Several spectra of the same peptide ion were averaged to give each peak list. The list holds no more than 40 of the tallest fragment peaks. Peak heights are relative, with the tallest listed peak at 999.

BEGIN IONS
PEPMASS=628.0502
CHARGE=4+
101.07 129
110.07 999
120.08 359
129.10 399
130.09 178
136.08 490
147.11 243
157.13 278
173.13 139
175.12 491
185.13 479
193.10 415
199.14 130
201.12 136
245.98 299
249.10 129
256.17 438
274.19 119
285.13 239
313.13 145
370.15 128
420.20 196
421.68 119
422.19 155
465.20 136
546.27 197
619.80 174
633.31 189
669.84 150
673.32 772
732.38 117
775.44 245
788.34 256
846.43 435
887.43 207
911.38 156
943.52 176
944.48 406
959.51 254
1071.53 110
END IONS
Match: GYFHHEASIEGGQHLNVNVMNR (confidence 0.90)
Mods: none
Molecular formula: C108H161N35O33S
Cleavages seen: 10 of 21
Protein: Formate acetyltransferase 1 (pflB, P09373)
Protein positions: 692-713
Protein's organism: Escherichia coli
Order not shown by the fragments: G1-F3, H4-A7, I9-E10, G11-H14, N18-V19, M20-N21
Assigned peaks:
mz,ion
101.07,imm. Q
110.07,imm. H
120.08,imm. F
136.08,imm. Y
173.13,internal SI-CO
175.12,y1
193.10,a2
201.12,internal SI
285.13,internal FH
420.20,y3
421.68,b7^2
465.20,b8^2
633.31,y5
669.84,y12^2
732.38,y6
846.43,y7
911.38,b8-H2O
959.51,y8
1071.53,y19^2

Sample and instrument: Sample organism: Escherichia coli. The fragments were produced by HCD.